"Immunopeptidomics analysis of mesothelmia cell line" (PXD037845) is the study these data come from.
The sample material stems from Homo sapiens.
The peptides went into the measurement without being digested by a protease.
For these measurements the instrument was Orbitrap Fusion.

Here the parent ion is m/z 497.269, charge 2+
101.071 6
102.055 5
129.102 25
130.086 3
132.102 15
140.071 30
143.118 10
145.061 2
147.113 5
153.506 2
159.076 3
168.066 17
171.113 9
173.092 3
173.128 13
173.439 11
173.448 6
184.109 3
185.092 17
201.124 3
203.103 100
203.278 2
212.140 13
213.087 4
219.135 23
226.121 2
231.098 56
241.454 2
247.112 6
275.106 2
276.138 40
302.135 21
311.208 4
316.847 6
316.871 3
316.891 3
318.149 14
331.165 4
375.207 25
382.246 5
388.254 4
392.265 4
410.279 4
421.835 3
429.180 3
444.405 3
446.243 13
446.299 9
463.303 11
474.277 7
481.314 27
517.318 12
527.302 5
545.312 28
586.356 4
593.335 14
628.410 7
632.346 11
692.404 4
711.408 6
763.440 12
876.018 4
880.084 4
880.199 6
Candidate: TEAVM(+15.99)KVSI (high)
Modified residues: oxidation on M5 | Chemical formula: C42H76N10O15S | Share of listed intensity explained: 46% | Bond coverage: 6 of 8 | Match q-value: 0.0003 | Species: Homo sapiens | Residues the ladder does not order: T1-E2, K6-V7
Identified fragments:
102.055	E immonium
132.102	y1+
201.124	y2-H2O+
203.103	a2+
213.087	b2-H2O+
219.135	y2+
231.098	b2+
302.135	b3+
318.149	int. AVM(+15.99)
375.207	int. VM(+15.99)K
446.243	int. AVM(+15.99)K
446.299	y4+
474.277	int. VM(+15.99)KV
593.335	y5+
692.404	y6+
711.408	b7-CH4SO+
763.440	y7+